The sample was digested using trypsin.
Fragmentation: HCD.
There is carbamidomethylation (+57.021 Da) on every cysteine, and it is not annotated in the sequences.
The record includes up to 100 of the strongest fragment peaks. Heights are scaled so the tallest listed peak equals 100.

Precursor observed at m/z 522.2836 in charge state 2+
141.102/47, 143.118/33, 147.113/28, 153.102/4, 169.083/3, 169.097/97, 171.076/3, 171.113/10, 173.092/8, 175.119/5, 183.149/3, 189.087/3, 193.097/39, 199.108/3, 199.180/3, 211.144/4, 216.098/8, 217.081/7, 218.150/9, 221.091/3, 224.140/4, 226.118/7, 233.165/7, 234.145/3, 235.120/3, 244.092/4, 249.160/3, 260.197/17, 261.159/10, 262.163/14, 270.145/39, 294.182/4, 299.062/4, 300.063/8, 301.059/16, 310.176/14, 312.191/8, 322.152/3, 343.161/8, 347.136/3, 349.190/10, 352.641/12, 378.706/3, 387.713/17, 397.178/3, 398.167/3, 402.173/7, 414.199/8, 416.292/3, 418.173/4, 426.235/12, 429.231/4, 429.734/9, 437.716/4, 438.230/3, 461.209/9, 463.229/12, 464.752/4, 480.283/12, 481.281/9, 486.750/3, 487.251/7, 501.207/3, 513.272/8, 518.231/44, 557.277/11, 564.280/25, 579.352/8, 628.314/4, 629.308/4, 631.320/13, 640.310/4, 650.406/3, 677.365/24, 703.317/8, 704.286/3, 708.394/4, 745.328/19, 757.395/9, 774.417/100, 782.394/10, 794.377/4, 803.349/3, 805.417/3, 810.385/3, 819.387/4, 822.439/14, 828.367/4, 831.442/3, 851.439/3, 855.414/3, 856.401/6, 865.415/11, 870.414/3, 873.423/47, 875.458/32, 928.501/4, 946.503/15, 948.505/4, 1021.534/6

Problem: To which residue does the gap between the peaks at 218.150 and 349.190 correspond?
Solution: A gap of 131.040 fits methionine (M), residue mass 131.040.

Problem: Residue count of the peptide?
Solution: 10 residues in total.

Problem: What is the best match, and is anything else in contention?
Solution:
1. PATPLTNMAK - 99%

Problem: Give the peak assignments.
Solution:
y7	774.417
b2	169.097
a2	141.102
b3	270.145
y8	875.458
y1	147.113
y5	564.280
y6	677.365
y7(2+)	387.713
y9	946.503
y4	463.229
b5	480.283
int(PLTN)	426.235
int(PLTNM)	557.277
y3	349.190
int(TP-CO)	171.113
y2	218.150
y7-NH3	757.395
prec-H2O(2+)	513.272
int(TN)	216.098
int(AT)	173.092
int(TPL)	312.191
int(PL)	211.144
y8-H2O(2+)	429.231
int(PLTNMA)	628.314
int(TPL-H2O)	294.182
y9-H2O(2+)	464.752
int(TNMA)	418.173
int(PL-CO)	183.149
y7-H2O(2+)	378.706
int(TP)	199.108
int(TNM)	347.136